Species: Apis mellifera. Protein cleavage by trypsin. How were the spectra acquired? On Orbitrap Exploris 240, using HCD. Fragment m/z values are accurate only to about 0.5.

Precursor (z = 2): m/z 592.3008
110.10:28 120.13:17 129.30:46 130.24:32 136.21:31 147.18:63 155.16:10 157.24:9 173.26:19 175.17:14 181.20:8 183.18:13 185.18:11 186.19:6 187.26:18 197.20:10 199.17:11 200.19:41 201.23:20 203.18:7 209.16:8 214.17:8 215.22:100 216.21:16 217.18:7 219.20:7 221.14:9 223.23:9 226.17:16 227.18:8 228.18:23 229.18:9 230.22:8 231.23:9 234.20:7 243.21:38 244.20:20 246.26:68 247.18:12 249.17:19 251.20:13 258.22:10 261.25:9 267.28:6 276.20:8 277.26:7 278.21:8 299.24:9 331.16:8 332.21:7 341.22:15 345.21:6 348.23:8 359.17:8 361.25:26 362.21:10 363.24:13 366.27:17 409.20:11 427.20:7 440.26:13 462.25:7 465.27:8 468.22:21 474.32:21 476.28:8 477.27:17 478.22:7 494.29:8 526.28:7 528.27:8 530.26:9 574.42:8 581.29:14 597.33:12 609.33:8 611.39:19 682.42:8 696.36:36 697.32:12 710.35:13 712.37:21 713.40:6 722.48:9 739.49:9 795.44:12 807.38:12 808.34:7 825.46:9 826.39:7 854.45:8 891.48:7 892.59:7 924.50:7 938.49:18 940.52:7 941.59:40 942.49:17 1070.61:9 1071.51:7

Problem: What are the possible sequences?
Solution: LESDQHLDVK (confidence 99%)

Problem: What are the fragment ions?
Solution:
* 215.22 = a2
* 246.26 = y2
* 147.18 = y1
* 129.30 = y1-H2O
* 941.59 = y8
* 243.21 = b2
* 110.10 = Imm-H
* 361.25 = y3
* 474.32 = y4
* 611.39 = y5
* 938.49 = b8
* 942.49 = y8 iso1
* 710.35 = b6
* 722.48 = y6-NH3
* 1070.61 = y9
* 739.49 = y6
* 854.45 = y7
* 682.42 = a6
* 462.25 = y8-H2O 2+
* 924.50 = y8-NH3
* 427.20 = b4-H2O
* 1071.51 = y9 iso1

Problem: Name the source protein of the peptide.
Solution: Interleukin enhancer-binding factor 2 homolog isoform X1 (552452, A0A7M7GNT1), residues 195 to 204.

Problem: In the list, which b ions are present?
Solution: b2, b6 and b8.

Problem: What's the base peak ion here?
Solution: For m/z 215.22, the assignment is a2: the first 2 residues (LE), charge 1+, minus CO.